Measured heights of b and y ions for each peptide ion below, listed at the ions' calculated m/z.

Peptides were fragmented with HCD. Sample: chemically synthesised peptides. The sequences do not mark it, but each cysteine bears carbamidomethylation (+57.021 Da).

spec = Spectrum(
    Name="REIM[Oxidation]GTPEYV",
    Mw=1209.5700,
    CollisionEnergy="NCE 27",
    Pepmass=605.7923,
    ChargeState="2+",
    ions=[(118.086,50,"y1+"),(281.150,320,"y2+"),(352.673,30,"b6++"),(399.235,20,"b3+"),(401.200,20,"b7++"),(465.721,70,"b8++"),(507.245,260,"y4+"),(546.270,60,"b4+"),(547.253,70,"b9++"),(603.292,30,"b5+"),(704.340,629,"b6+"),(930.435,999,"b8+"),(1093.498,170,"b9+")]
)

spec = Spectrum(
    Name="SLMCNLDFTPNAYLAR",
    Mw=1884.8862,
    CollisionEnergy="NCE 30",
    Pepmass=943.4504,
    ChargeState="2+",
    ions=[(175.119,150,"y1+"),(201.123,270,"b2+"),(246.156,120,"y2+"),(332.164,90,"b3+"),(359.240,120,"y3+"),(492.194,20,"b4+"),(522.303,100,"y4+"),(606.237,30,"b5+"),(707.383,30,"y6+"),(719.321,60,"b6+"),(804.436,999,"y7+"),(905.484,440,"y8+"),(1052.552,529,"y9+"),(1167.579,689,"y10+"),(1280.663,210,"y11+"),(1394.706,180,"y12+"),(1554.737,70,"y13+")]
)

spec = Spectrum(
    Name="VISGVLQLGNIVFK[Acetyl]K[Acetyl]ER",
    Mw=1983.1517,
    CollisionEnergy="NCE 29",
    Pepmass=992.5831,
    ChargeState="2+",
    ions=[(175.119,40,"y1+"),(213.160,80,"b2+"),(304.162,70,"y2+"),(357.213,240,"b4+"),(456.282,260,"b5+"),(474.267,100,"y3+"),(569.366,80,"b6+"),(644.373,130,"y4+"),(697.424,140,"b7+"),(791.441,300,"y5+"),(810.508,110,"b8+"),(890.509,320,"y6+"),(981.573,30,"b10+"),(1003.594,110,"y7+"),(1094.657,30,"b11+"),(1117.636,140,"y8+"),(1174.658,999,"y9+"),(1287.742,509,"y10+"),(1415.801,420,"y11+"),(1528.885,280,"y12+")]
)

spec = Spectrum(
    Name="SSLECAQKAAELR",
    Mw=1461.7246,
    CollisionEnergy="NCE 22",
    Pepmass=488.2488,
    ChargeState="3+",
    ions=[(175.071,210,"b2+"),(288.155,20,"b3+"),(288.203,30,"y2+"),(344.211,40,"y6++"),(408.240,20,"y7++"),(417.246,30,"y3+"),(443.759,40,"y8++"),(452.713,20,"b8++"),(523.774,240,"y9++"),(559.320,60,"y5+"),(588.296,559,"y10++"),(644.838,999,"y11++"),(687.415,10,"y6+"),(688.354,160,"y12++"),(776.324,20,"b7+")]
)

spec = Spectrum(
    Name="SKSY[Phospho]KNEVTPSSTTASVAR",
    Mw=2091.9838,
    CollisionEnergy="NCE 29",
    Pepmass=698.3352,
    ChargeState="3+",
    ions=[(175.119,20,"y1+"),(216.134,70,"b2+"),(246.156,10,"y2+"),(432.257,50,"y4+"),(459.192,60,"b7++"),(488.757,699,"y10++"),(503.294,70,"y5+"),(508.726,130,"b8++"),(539.280,250,"y11++"),(546.196,10,"b4+"),(559.250,360,"b9++"),(604.341,110,"y6+"),(607.776,40,"b10++"),(651.292,50,"b11++"),(674.291,20,"b5+"),(694.808,20,"b12++"),(705.389,130,"y7+"),(774.405,10,"y15++"),(792.421,160,"y8+"),(879.453,190,"y9+"),(917.376,40,"b7+"),(939.436,180,"y17++"),(976.506,999,"y10+"),(1016.445,150,"b8+"),(1077.553,210,"y11+"),(1117.493,260,"b9+"),(1176.622,30,"y12+")]
)

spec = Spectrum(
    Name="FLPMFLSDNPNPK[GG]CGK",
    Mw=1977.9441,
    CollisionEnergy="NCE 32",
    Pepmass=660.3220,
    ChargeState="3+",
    ions=[(147.113,50,"y1+"),(204.134,60,"y2+"),(261.160,150,"b2+"),(352.181,160,"y5++"),(358.213,30,"b3+"),(364.165,210,"y3+"),(457.729,320,"y7++"),(489.253,150,"b4+"),(514.751,30,"y8++"),(606.303,70,"y4+"),(615.780,40,"y10++"),(636.321,20,"b5+"),(672.322,30,"y11++"),(703.356,999,"y5+"),(745.856,70,"y12++"),(811.377,20,"y13++"),(817.398,110,"y6+"),(859.903,140,"y14++"),(914.451,360,"y7+"),(1028.494,90,"y8+"),(1143.521,70,"y9+"),(1230.553,170,"y10+"),(1343.637,60,"y11+"),(1490.706,40,"y12+")]
)

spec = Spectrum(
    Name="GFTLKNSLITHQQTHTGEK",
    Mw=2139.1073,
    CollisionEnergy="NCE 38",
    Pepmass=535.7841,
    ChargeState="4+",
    ions=[(147.113,999,"y1+"),(167.092,140,"y3++"),(205.097,420,"b2+"),(306.145,350,"b3+"),(333.177,450,"y3+"),(389.523,180,"y10+++"),(434.225,639,"y4+"),(533.257,709,"y9++"),(571.283,400,"y5+"),(574.636,170,"y15+++"),(583.781,559,"y10++"),(640.323,400,"y11++"),(665.341,140,"b18+++"),(672.331,320,"y6+"),(696.865,120,"y12++"),(740.381,130,"y13++"),(748.399,559,"b7+"),(797.403,190,"y14++"),(800.390,260,"y7+"),(861.483,500,"b8+"),(928.448,480,"y8+"),(1065.507,130,"y9+"),(1166.555,240,"y10+")]
)

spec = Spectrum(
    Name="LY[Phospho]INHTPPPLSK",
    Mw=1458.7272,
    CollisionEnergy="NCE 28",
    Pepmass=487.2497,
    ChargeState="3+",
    ions=[(147.113,140,"y1+"),(234.145,170,"y2+"),(271.171,50,"y5++"),(319.697,300,"y6++"),(357.121,250,"b2+"),(361.157,500,"b5++"),(370.221,10,"y7++"),(411.681,330,"b6++"),(444.282,170,"y4+"),(460.207,30,"b7++"),(470.205,50,"b3+"),(495.772,10,"y9++"),(508.734,60,"b8++"),(541.334,470,"y5+"),(552.314,40,"y10++"),(557.260,10,"b9++"),(584.248,110,"b4+"),(638.387,999,"y6+"),(673.829,140,"y11++"),(721.307,150,"b5+"),(739.435,90,"y7+"),(822.355,60,"b6+")]
)

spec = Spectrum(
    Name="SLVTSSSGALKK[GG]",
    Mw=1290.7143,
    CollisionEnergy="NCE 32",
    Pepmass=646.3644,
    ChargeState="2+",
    ions=[(201.123,999,"b2+"),(261.156,140,"y1+"),(300.192,250,"b3+"),(389.251,350,"y2+"),(401.239,120,"b4+"),(446.248,20,"y8++"),(488.271,20,"b5+"),(496.772,40,"y9++"),(502.335,180,"y3+"),(546.306,40,"y10++"),(573.372,70,"y4+"),(630.393,260,"y5+"),(717.425,300,"y6+"),(804.457,400,"y7+"),(891.489,589,"y8+"),(992.537,969,"y9+"),(1091.605,260,"y10+")]
)

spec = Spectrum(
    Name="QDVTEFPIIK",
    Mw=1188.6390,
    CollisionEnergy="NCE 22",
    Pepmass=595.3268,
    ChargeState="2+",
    ions=[(147.113,160,"y1+"),(244.093,370,"b2+"),(260.197,70,"y2+"),(343.161,200,"b3+"),(424.250,90,"y7++"),(444.209,40,"b4+"),(470.334,310,"y4+"),(473.784,70,"y8++"),(573.251,40,"b5+"),(617.402,589,"y5+"),(720.320,20,"b6+"),(746.445,470,"y6+"),(847.492,999,"y7+"),(946.561,280,"y8+"),(1043.541,30,"b9+")]
)

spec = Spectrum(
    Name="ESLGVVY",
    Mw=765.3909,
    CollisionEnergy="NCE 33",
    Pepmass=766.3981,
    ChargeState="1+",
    ions=[(182.081,209,"y1+"),(217.082,239,"b2+"),(281.150,567,"y2+"),(330.166,149,"b3+"),(387.187,999,"b4+"),(486.256,820,"b5+"),(585.324,104,"b6+")]
)

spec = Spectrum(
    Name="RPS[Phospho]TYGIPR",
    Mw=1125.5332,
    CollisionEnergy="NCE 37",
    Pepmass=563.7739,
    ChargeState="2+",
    ions=[(175.119,320,"y1+"),(254.161,999,"b2+"),(272.172,360,"y2+"),(385.256,20,"y3+"),(442.277,130,"y4+"),(605.341,150,"y5+"),(706.388,350,"y6+"),(742.292,40,"b6+"),(855.376,80,"b7+")]
)

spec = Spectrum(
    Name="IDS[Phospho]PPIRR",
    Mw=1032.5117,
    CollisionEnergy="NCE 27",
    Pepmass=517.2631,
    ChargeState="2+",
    ions=[(175.119,60,"y1+"),(229.118,20,"b2+"),(319.708,999,"y5++"),(396.117,40,"b3+"),(403.208,170,"y6++"),(460.721,30,"y7++"),(541.357,20,"y4+"),(638.410,70,"y5+"),(859.407,10,"b7+")]
)

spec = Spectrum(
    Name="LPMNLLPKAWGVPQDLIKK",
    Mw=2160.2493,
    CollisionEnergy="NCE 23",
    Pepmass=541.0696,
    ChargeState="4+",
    ions=[(147.113,40,"y1+"),(211.144,150,"b2+"),(251.192,40,"y4++"),(275.208,30,"y2+"),(342.185,140,"b3+"),(388.292,40,"y3+"),(395.233,60,"y10+++"),(418.912,30,"y11+++"),(421.261,529,"y7++"),(454.275,130,"b8++"),(470.795,50,"y8++"),(489.794,80,"b9++"),(499.306,440,"y9++"),(501.376,40,"y4+"),(569.350,350,"y15+++"),(582.834,70,"b10++"),(592.345,999,"y10++"),(607.365,60,"y16+++"),(616.403,80,"y5+"),(627.864,859,"y11++"),(651.045,310,"y17+++"),(660.878,50,"b12++"),(683.396,699,"y18+++"),(830.948,50,"b15++"),(841.514,340,"y7+"),(907.543,50,"b8+"),(910.543,40,"y16++"),(978.581,30,"b9+"),(997.604,40,"y9+")]
)